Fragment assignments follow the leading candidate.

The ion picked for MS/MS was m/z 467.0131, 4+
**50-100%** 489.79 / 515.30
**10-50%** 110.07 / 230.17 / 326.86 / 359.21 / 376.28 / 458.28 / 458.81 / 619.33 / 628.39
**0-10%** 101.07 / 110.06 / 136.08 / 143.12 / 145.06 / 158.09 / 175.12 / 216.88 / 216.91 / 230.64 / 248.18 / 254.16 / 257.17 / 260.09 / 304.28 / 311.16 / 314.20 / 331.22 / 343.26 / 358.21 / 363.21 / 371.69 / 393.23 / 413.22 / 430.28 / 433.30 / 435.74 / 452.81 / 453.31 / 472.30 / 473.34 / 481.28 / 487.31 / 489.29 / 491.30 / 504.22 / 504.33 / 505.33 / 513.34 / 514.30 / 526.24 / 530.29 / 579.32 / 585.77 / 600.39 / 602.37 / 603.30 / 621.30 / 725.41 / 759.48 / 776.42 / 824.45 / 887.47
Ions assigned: 489.79 y6++, 515.30 b3, 110.07 imm(H), 376.28 y1, 230.17 tag ion, 326.86 y6+++, 628.39 b4, 359.21 b1, 458.28 b2, 725.41 y4, 491.30 y2, 254.16 int. PR, 600.39 a4, 887.47 b7, 603.30 int. PRPHD, 487.31 a3, 145.06 int. SG, 331.22 a1, 481.28 y6-NH3++, 413.22 y9+++, 363.21 y4++, 260.09 int. SGD, 430.28 a2
First choice: [TMT6plex]-EVGISGDPRPHDK[TMT6plex] 0.99
Mass error: +1.3 ppm | Taxon: Rattus norvegicus | Measured neutral mass: 1864.023 Da

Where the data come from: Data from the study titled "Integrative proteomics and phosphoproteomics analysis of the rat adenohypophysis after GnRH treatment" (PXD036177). organism=Rattus norvegicus. Sample conditions: material: adenohypophysis; multiplexed conditions: negative control and GnRH (gonadorelin) treated. Peptides were generated by digestion with trypsin. Mass spectrometer: Q Exactive HF. Fragmentation method: HCD.